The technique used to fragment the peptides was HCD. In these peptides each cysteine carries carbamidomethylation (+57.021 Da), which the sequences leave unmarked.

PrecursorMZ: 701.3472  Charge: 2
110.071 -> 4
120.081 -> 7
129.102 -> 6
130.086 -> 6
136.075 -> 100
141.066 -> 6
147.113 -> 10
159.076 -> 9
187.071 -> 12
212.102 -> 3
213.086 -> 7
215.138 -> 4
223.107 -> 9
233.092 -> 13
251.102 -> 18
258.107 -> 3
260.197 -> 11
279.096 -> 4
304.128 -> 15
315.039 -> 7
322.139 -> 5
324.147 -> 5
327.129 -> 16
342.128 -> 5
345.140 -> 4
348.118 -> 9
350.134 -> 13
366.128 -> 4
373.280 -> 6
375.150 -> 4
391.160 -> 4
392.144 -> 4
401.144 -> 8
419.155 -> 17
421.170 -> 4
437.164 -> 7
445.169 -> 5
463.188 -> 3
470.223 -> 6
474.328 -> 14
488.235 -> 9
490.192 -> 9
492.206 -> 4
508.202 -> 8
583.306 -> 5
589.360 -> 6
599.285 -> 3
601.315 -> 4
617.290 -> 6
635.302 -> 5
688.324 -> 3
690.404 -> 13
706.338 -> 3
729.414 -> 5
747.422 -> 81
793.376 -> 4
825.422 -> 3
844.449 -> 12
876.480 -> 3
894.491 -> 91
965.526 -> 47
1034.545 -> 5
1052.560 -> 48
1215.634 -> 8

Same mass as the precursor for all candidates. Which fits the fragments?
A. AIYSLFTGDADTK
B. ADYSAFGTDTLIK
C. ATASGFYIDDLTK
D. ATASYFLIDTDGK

(B)
Ion types: b and y; matched: 1 for A, 15 for B, 1 for C and 1 for D.

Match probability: 99%
Ion assignments: immonium F at 120.081, y1-H2O+ at 129.102, y1-NH3+ at 130.086, immonium Y at 136.075, y1+ at 147.113, a2+ at 159.076, b2+ at 187.071, int TL at 215.138, int YS-CO at 223.107, int YS-H2O at 233.092, int YS at 251.102, y2+ at 260.197, int DY at 279.096, a3+ at 322.139, int DYS-H2O at 348.118, b3+ at 350.134, int DYS at 366.128, y3+ at 373.280, int GTDT at 375.150, b4-H2O+ at 419.155, int FGTD at 421.170, b4+ at 437.164, y4+ at 474.328, b5-H2O+ at 490.192, b5+ at 508.202, y5+ at 589.360, y6+ at 690.404, y7-H2O+ at 729.414, y7+ at 747.422, y8-H2O+ at 876.480, y8+ at 894.491, y9+ at 965.526, y10-H2O+ at 1034.545, y10+ at 1052.560, y11+ at 1215.634